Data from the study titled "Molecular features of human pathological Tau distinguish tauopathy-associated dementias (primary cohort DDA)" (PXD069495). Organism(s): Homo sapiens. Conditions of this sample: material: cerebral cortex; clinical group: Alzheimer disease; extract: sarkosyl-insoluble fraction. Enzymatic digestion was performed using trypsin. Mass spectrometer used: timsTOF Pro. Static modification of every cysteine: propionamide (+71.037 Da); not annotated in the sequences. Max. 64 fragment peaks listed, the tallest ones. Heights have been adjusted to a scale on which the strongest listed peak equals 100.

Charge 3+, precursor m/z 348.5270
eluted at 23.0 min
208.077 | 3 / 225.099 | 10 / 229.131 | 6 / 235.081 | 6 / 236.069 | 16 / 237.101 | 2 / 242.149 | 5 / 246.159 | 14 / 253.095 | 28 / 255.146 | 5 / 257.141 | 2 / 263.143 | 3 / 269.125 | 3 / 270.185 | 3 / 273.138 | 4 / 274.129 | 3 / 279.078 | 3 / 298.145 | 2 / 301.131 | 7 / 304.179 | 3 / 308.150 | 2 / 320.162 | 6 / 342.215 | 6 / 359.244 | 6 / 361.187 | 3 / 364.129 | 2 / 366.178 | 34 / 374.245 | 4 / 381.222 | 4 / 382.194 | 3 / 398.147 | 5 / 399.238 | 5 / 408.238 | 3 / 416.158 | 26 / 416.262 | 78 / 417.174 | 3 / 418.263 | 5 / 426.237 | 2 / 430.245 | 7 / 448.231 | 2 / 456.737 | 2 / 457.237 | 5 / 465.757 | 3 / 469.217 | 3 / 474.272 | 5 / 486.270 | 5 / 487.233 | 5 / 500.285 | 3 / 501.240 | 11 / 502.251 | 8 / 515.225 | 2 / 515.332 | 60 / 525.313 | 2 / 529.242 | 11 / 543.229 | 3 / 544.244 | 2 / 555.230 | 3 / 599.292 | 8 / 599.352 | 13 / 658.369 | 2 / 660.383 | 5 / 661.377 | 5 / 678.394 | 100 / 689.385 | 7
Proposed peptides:
#1 IDHYVGIAR (99%)
Mods: none
Chemical formula: C47H74N14O13
Intensity explained: 69%
Bonds covered: 5 of 8
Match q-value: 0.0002
Source protein: Reticulon-3 (RTN3, O95197)
Protein positions: 1001-1009
Organism: Homo sapiens
Cleavage: one end was not made by the enzyme
Order taken from the database: I1-H3, A8-R9
Assigned peaks:
  246.16 y2
  359.24 y3
  416.26 y4
  515.33 y5
  678.39 y6
  366.18 b3
  529.24 b4
  229.13 y2-NH3
  342.22 y3-NH3
  399.24 y4-NH3
  661.38 y6-NH3
  456.74 y8-H2O++
  457.24 y8-NH3++
  225.10 internal DH-CO
  242.15 internal GIA
  253.10 internal DH
  273.14 internal HY-CO
  301.13 internal HY
  320.16 internal YVG
  416.16 internal DHY
  515.23 internal DHYV